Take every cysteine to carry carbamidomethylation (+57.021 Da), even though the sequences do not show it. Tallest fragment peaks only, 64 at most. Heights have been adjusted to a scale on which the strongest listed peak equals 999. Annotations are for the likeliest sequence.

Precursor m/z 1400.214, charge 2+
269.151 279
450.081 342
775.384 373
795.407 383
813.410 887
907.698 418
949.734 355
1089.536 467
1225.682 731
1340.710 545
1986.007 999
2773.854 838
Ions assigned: 1225.682 -> y13+ | 1340.710 -> y14+ +D | 813.410 -> b8+ | 1089.536 -> b10+ +EF | 795.407 -> b8-H2O+
Top candidate: TLAEGQNVEFEIQDGQKGPAAVNVTAI
Assignment confidence: tentative, 60%
Close rivals: another sequence or form - tentative, 40%

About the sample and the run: Organism: Salmonella enterica subsp. enterica serovar Typhimurium str. 14028S. The study examines how Salmonella Typhimurium adapts its proteome to growth outside the host, combining nutrient-rich (LB) or minimal (PCN) medium with growth temperatures from 8 °C to 37 °C. Whole-cell lysates of wild-type cultures at late-log phase were analysed by label-free quantification, with three biological replicates per condition. Each lower temperature was compared with 37 °C in the same medium. Experimental condition: strain: 14028s (NCTC 12023); genotype: wild type; material: whole cell lysate; treatment: growth temperature 20 °C; medium: LB medium. Digestion of the proteins employed trypsin. Note that the instrument was Q Exactive.